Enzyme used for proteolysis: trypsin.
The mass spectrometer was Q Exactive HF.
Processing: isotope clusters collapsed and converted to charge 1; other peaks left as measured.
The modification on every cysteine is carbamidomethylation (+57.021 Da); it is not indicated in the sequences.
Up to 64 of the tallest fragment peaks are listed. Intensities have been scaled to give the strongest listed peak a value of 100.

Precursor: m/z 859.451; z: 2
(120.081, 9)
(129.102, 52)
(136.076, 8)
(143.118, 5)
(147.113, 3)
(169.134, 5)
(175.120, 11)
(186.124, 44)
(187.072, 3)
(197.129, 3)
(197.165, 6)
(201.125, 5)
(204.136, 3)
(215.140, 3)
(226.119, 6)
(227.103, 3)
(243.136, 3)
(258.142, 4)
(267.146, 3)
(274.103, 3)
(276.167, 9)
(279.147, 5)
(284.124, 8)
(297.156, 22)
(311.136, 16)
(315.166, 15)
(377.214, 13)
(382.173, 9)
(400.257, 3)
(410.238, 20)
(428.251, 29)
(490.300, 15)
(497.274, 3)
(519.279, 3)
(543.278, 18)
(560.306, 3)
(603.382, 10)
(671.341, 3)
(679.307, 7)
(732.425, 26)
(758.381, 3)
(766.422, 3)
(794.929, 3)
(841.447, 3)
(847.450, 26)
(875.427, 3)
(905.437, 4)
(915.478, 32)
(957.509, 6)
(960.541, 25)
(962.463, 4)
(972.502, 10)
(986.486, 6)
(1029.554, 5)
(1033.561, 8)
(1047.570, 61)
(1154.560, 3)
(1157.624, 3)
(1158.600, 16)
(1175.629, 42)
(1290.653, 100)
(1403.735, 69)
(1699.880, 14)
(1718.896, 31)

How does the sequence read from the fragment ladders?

The precursor at m/z 859.451 with charge 2+ has a neutral mass of 1716.887 Da.

Beginning at water plus a proton (19.018), read the y ions from the C-terminus:
y1 175.120: +156.102 = R
y2 276.167: +101.047 = T
y3 377.214: +101.047 = T
y4 490.300: +113.086 = L/I
y5 603.382: +113.082 = L/I
y6 732.425: +129.043 = E
y7 847.450: +115.025 = D
y8 960.541: +113.091 = L/I
y9 1047.570: +87.029 = S
y10 1175.629: +128.059 = Q
y11 1290.653: +115.024 = D
y12 1403.735: +113.082 = L/I
Step from the last y ion to MH+: 314.16 = a gap consistent with K + W

b ions read from the N-terminal end; the starting point is a proton (1.007):
b 187.072: +186.065 = a gap consistent with W, or A + D, or E + G
b 315.166: +128.094 = K
b 428.251: +113.085 = L/I
b 543.278: +115.027 = D
b 671.341: +128.063 = Q
b 758.381: +87.040 = S
b 986.486: +228.105 = a gap consistent with D + L/I, or E + V, or M + P, or N + N

From these steps alone: {186.065}KLDQSLDELLTTR. L is written for L/I.

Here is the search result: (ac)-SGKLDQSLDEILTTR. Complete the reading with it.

The gap of 186.065 is (ac)-SG, calculated 186.064.
Its calculated mass is 1716.889 Da, and the precursor gives 1716.887.

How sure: near certain
Peak labels: 175.120 = y1; 186.124 = internal-GK; 187.072 = b2; 197.129 = internal-LT-H2O; 201.125 = internal-SL; 215.140 = internal-LT; 243.136 = internal-EI; 276.167 = y2; 297.156 = b3-H2O; 315.166 = b3; 377.214 = y3; 400.257 = a4; 410.238 = b4-H2O; 428.251 = b4; 490.300 = y4; 543.278 = b5; 603.382 = y5; 671.341 = b6; 732.425 = y6; 758.381 = b7; 766.422 = y13^2; 794.929 = y14^2; 847.450 = y7; 960.541 = y8; 986.486 = b9; 1029.554 = y9-H2O; 1047.570 = y9; 1157.624 = y10-H2O; 1158.600 = y10-NH3; 1175.629 = y10; 1290.653 = y11; 1403.735 = y12